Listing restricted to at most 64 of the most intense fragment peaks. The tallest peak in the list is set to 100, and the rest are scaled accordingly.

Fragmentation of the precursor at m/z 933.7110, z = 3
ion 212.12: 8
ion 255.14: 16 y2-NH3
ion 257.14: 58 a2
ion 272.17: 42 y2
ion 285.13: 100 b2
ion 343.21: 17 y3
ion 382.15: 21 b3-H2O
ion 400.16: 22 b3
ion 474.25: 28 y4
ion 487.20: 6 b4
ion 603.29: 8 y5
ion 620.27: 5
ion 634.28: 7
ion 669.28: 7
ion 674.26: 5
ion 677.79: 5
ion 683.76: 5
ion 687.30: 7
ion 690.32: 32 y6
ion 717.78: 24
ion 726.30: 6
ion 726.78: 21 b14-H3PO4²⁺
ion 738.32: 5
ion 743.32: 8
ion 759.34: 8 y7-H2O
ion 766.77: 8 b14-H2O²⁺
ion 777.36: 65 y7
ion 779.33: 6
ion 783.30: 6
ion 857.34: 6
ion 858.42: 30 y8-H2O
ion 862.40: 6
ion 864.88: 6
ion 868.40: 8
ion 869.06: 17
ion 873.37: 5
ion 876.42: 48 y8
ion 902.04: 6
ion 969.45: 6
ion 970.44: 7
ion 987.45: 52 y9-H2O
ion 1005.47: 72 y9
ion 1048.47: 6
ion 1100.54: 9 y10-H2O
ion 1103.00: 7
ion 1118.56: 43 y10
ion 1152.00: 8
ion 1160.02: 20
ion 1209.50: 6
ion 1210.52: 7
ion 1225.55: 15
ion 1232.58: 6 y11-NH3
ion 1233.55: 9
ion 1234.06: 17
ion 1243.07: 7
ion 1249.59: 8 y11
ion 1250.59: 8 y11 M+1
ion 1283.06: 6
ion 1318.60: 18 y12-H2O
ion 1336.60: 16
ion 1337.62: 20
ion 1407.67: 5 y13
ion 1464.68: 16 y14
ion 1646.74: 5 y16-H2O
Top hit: HFDSTGRS[Phospho]S[Phospho]AEGASMIEVSSEMAPR - 35%; alternatively HFDST[Phospho]GRSS[Phospho]AEGASMIEVSSEMAPR - 20%; alternatively HFDST[Phospho]GRS[Phospho]SAEGASMIEVSSEMAPR - 15%; alternatively HFDS[Phospho]TGRSS[Phospho]AEGASMIEVSSEMAPR - 10%
These differ only in where the modification sits.

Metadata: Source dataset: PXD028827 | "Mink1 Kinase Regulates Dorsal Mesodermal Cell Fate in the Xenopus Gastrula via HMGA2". The sample material stems from Xenopus tropicalis. Sample conditions: material: whole embryo lysate, soluble fraction; genotype: mink1 crispant; treatment: Cas9 with mink1 sgRNA injection; time: stage 12. Which instrument? LTQ Orbitrap Elite.